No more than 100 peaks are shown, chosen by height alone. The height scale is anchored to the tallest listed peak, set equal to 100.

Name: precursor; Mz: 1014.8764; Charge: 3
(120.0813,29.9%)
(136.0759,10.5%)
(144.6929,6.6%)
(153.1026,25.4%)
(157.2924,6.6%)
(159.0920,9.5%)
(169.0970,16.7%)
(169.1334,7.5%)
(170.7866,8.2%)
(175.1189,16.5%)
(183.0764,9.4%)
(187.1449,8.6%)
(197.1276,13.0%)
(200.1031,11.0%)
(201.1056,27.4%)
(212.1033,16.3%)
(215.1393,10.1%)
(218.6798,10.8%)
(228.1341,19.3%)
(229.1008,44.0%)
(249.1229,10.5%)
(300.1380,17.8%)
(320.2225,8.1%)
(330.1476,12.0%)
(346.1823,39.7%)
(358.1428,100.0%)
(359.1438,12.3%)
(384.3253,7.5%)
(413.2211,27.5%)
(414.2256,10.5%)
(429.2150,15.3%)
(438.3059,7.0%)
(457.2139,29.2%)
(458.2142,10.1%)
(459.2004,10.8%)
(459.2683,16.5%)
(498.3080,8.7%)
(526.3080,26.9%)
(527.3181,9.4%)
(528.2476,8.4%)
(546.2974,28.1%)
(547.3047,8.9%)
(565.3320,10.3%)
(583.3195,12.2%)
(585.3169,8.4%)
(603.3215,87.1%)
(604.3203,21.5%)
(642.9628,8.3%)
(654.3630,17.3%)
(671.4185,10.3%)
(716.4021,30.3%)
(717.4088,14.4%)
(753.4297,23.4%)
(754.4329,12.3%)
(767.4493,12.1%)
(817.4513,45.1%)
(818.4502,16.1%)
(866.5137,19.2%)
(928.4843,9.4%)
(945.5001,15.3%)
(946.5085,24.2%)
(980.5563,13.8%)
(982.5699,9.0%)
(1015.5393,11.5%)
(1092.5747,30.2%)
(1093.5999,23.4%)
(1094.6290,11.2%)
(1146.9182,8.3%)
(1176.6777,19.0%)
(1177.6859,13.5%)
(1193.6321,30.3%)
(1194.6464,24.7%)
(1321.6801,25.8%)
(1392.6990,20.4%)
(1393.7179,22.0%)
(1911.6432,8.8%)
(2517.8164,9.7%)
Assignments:
| m/z | ion |
|---|---|
| 175.1189 | y1 +R |
| 346.1823 | y3 +GN |
| 459.2683 | y4 +L |
| 546.2974 | y5 +S |
| 603.3215 | y6 +G |
| 716.4021 | y7 +I |
| 817.4513 | y8 +T |
| 945.5001 | y9 +Q |
| 1092.5747 | y10 +F |
| 1193.6321 | y11 +T |
| 1321.6801 | y12 +Q |
| 197.1276 | b2 +VP |
| 753.4297 | b8 |
| 866.5137 | b9 +L |
| 980.5563 | b10 +N |
| 928.4843 | y9-NH3 |
| 1176.6777 | b12-H2O |
| 169.1334 | a2 |
| 169.0970 | internal PA |
| 187.1449 | internal LT-CO |
| 200.1031 | internal AQ |
| 201.1056 | internal PM-CO |
| 215.1393 | internal LT |
| 228.1341 | internal LN |
| 229.1008 | internal PM |
| 249.1229 | internal TF |
| 300.1380 | internal PAM |
| 330.1476 | internal TPM |
| 358.1428 | internal PME |
| 413.2211 | internal PAML |
| 526.3080 | internal PAMLL |
| 528.2476 | internal PMEVA |
| 120.0813 | immonium F |
| 359.1438 | internal PME isotope |
| 414.2256 | internal PAML isotope |
| 547.3047 | y5 isotope |
| 604.3203 | y6 isotope |
| 717.4088 | y7 isotope |
| 754.4329 | b8 isotope |
| 818.4502 | y8 isotope |
| 1177.6859 | b12-H2O isotope |
Ranked matches:
1. VPAMLLGALNLTPMEVAQTFQTIGSLGNR (confidence 99%)
Mods: none
Precursor mass error: +1.0 ppm
Explained intensity: 67%
Bonds covered: 15 of 28
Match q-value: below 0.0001
From protein: Penicillin-binding protein 1B (mrcB, B4EUE0)
Protein positions: 556-584
Organism: Proteus mirabilis
Precursor neutral mass: 3041.607 Da
Order not shown by the fragments: V1-P2, A3-A8, L11-A17, G27-N28

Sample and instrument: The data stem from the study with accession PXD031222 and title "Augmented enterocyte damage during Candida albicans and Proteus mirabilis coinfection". Organisms in this study: Candida albicans and Proteus mirabilis HI4320. Sample conditions: strain: HI4320; medium: KBM cell culture medium; treatment: none (unconditioned medium); time: 5 h. The proteins were cleaved with trypsin. Spectra from Q Exactive HF.